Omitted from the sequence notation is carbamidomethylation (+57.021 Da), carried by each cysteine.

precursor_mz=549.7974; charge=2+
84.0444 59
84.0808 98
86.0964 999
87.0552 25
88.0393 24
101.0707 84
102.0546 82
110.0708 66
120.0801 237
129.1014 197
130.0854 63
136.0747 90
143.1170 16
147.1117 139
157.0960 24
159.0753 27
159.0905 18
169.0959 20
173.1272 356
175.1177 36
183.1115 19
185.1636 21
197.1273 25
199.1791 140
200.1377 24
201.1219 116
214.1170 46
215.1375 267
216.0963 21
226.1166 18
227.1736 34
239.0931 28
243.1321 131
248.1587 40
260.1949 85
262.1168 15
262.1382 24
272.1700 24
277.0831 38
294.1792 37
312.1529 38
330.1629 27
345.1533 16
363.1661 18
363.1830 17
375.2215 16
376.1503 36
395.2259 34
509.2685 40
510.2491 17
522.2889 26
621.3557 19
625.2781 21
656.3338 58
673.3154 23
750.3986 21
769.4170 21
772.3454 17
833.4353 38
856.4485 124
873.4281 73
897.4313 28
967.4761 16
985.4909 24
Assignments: imm. E-H2O = 84.0444 | imm. K-NH3 = 84.0808 | imm. L/I = 86.0964 | imm. N = 87.0552 | imm. E = 102.0546 | imm. F = 120.0801 | y(1)-H2O = 129.1014 | y(1)-NH3 = 130.0854 | y(1) = 147.1117 | internal SL-CO = 173.1272 | internal SL-H2O = 183.1115 | internal SL = 201.1219 | a(2) = 215.1375 | internal NT = 216.0963 | b(2) = 243.1321 | internal FN = 262.1168 | y(2) = 294.1792 | b(3)-H2O = 312.1529 | b(3) = 330.1629 | internal FNT-H2O = 345.1533 | internal FNT = 363.1661 | y(3) = 395.2259 | y(4) = 509.2685 | y(5) = 656.3338 | y(6) = 769.4170 | y(7) = 856.4485 | y(8)-H2O = 967.4761 | y(8) = 985.4909
Best candidate: LESLFNTFK
Confidence in the match: very strong, 99%
Calculated monoisotopic mass: 1097.5757 Da; Cleavages seen: 8 of 8; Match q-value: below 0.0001; Source protein: Calpain-2 catalytic subunit (LOC115597147, A0A671YMV5); Organism: Sparus aurata; Order not shown by the fragments: none
Likely interfering peptide: LISLYFDTK (2+, m/z 550.31): b(2) = 227.1736 | y(2) = 248.1587 | y(3) = 363.1830 | y(4) = 510.2491 | y(5) = 673.3154 | y(7) = 873.4281

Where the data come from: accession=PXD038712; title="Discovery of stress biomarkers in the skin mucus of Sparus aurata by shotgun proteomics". Taxonomy: Sparus aurata. Recorded for this sample: material: skin mucus; treatment: repeated net-handling. Protease for the digest: trypsin. For these measurements the instrument was Q Exactive.